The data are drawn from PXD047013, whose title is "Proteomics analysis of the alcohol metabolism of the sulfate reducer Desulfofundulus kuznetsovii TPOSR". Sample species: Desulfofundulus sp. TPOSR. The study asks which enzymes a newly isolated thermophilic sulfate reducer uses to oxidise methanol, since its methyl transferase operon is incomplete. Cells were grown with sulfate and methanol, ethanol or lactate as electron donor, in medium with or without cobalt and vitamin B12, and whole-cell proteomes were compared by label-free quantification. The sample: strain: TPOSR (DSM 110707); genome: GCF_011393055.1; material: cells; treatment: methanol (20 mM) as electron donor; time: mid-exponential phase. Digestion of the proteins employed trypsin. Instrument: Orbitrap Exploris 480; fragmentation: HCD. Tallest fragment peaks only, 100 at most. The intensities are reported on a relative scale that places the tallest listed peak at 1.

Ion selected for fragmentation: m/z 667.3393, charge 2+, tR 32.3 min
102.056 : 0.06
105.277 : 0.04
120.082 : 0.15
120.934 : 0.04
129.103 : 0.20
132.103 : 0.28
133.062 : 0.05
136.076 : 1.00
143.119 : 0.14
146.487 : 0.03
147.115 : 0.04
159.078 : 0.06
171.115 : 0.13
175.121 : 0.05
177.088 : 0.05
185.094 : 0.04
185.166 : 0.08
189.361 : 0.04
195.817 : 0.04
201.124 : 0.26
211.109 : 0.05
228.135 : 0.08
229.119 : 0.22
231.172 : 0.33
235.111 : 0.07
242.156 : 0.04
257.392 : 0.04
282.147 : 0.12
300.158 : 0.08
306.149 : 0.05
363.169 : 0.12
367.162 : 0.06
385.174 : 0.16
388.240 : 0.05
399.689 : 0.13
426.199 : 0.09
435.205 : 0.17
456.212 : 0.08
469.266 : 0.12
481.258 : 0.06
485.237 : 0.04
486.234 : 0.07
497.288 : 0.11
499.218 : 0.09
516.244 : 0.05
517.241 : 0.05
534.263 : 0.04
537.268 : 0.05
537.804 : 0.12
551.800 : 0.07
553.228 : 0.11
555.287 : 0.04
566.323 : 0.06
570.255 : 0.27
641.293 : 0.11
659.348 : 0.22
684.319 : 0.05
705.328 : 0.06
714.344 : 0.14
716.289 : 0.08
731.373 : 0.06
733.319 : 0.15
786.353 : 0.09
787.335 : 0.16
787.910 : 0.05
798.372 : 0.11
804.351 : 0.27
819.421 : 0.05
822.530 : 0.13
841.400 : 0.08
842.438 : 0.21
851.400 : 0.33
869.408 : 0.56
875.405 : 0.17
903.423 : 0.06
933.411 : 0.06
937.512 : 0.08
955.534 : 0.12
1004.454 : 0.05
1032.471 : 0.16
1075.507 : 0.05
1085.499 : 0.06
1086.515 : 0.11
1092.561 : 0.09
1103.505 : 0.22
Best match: EVAPSAENAYAVI
Reliability: 0.99
Modified residues: none | Formula: C59H92N14O21 | Calculated mass: 1332.6561 Da | Intensity explained: 45% | Bonds covered: 9 of 12 | Neutral mass: 1332.664 Da | Cleavage: one end was not made by the enzyme
Ion assignments:
m/z 102.056: a1
m/z 132.103: y1
m/z 136.076: imm. Y
m/z 201.124: a2
m/z 211.109: b2-H2O
m/z 229.119: b2
m/z 231.172: y2
m/z 282.147: b3-H2O
m/z 300.158: b3
m/z 306.149: int. AYA
m/z 385.174: int. PSAE
m/z 499.218: int. PSAEN
m/z 537.268: b6-H2O
m/z 555.287: b6
m/z 570.255: int. PSAENA
m/z 684.319: b7
m/z 798.372: b8
m/z 851.400: b9-H2O
m/z 869.408: b9
m/z 1032.471: b10
m/z 1075.507: a11
m/z 1085.499: b11-H2O
m/z 1103.505: b11